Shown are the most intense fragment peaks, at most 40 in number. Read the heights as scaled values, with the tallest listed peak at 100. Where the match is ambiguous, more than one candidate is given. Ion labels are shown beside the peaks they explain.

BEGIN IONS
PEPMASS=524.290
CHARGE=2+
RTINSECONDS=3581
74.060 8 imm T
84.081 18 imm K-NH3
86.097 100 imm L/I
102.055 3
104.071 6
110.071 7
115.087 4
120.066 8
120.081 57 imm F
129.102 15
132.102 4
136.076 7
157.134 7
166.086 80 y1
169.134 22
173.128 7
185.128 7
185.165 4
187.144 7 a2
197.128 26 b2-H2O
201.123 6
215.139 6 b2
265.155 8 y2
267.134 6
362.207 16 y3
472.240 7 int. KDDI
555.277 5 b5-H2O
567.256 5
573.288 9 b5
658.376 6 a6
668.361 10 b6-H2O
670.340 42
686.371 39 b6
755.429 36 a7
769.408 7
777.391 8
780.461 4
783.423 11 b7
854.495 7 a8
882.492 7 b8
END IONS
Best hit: LTKDDIPVF (confidence 0.99)
Modified residues: none
Elemental formula: C49H78N10O15
Intensity explained: 72%
Bond coverage: 5 of 8
Organism: Homo sapiens
Precursor neutral mass: 1046.565 Da

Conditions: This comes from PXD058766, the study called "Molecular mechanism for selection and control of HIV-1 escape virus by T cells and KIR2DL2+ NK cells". Species in the dataset: Homo sapiens and Human immunodeficiency virus 1. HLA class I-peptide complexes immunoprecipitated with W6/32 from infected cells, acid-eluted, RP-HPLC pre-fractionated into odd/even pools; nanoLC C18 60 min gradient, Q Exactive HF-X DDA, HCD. Enzyme: none (no digestion step).